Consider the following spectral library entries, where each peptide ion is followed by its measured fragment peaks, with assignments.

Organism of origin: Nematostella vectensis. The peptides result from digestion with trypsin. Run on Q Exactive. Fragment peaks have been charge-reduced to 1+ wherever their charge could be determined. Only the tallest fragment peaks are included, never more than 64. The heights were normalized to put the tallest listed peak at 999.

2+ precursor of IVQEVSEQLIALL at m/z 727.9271
101.071 85 immonium Q
110.072 26
120.081 51
132.102 53 y1
157.134 347 int IA-CO
173.129 55
185.129 423 int IA
185.165 175 a2
199.180 54
201.124 15
213.159 160 b2
217.081 15 int SE
228.136 17 int VQ
245.186 402 y2
252.948 24
258.108 113 int QE
298.212 53 y3-H2O
316.223 28 y3
327.131 16 int SEQ-H2O
340.149 16
341.218 111 b3
345.140 93 int SEQ
357.176 109 int VQE
393.204 17
407.702 25
429.304 19 y4
440.213 21
456.246 67 int VQEV
458.224 74 int SEQL
464.245 26
470.262 201 b4
499.774 37
553.297 18
557.291 21
569.326 302 b5
571.307 75
624.334 16
638.345 17 b6-H2O
642.342 77
656.355 46 b6
668.324 25
671.377 15
686.334 17
701.309 26
755.441 14
767.389 82 b7-H2O
785.400 108 b7
796.377 20
797.365 49
799.424 17
800.392 14
802.437 19
814.390 135
854.498 17
895.439 70 b8-H2O
913.462 768 b8
927.485 82
991.516 18
998.514 77
1008.528 144 b9-H2O
1026.546 999 b9
1097.583 45
1139.631 27 b10
1210.658 20 b11
ID confidence: high, 99%